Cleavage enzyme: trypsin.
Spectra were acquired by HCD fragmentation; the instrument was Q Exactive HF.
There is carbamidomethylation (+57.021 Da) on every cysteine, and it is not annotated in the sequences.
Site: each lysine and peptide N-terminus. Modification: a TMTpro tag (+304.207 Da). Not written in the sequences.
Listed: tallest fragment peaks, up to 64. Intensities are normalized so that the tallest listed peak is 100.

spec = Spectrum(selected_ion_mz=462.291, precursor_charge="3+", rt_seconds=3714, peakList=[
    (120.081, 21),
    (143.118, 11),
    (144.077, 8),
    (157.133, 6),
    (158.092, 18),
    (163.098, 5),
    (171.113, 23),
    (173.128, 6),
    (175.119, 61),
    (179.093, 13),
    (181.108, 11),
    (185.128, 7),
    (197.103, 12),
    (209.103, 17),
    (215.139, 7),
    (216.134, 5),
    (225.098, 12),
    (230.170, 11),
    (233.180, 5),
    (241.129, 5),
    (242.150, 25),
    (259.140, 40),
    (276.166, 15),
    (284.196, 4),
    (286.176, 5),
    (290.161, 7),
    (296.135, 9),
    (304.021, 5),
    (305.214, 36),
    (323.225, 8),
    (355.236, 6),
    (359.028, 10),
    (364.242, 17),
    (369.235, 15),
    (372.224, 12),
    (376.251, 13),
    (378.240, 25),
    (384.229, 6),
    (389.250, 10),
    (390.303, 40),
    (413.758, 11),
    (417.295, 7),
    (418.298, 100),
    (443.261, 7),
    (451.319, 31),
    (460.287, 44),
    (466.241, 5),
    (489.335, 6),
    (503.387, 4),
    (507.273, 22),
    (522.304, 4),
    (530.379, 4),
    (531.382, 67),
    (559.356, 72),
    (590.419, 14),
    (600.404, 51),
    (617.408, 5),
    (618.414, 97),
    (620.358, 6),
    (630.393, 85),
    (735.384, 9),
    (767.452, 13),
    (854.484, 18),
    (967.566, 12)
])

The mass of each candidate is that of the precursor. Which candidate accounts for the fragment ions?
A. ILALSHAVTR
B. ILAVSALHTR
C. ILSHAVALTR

ILSHAVALTR, choice C.

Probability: 0.99
Peak annotations:
ion	m/z
y1	175.119
y2	276.166
y3	389.250
y4	460.287
y5	559.356
y6	630.393
y7	767.452
y7++	384.229
y8	854.484
y9	967.566
b1	418.298
b2	531.382
b3	618.414
b4++	378.240
b5++	413.758
y1-NH3	158.092
y2-NH3	259.140
y3-NH3	372.224
y4-NH3	443.261
b3-H2O	600.404
b4-H2O++	369.235
a1	390.303
a2	503.387
a3	590.419
AV-CO internal	143.118
AL-CO internal	157.133
AV internal	171.113
HA-CO internal	181.108
AL internal	185.128
SH-CO internal	197.103
HA internal	209.103
LT internal	215.139
SH internal	225.098
AVA internal	242.150
VAL internal	284.196
ALT internal	286.176
SHA internal	296.135
AVAL internal	355.236
tag ion	305.214